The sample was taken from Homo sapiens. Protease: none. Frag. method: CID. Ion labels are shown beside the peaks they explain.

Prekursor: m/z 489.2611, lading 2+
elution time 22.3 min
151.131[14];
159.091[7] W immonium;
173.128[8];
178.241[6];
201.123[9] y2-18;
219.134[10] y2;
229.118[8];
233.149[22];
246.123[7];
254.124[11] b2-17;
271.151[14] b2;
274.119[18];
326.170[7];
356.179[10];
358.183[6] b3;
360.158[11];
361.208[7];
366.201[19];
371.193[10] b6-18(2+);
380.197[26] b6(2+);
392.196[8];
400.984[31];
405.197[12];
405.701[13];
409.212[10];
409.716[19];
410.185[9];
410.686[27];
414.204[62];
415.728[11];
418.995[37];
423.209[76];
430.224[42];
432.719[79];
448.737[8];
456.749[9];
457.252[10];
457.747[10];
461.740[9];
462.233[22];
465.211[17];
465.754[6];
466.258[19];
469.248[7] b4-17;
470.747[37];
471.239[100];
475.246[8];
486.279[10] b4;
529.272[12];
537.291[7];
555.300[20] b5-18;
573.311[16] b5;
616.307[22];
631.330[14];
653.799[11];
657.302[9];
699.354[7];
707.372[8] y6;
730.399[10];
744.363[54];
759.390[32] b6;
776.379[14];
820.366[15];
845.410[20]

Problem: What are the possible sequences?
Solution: NRSKSWSL [98%]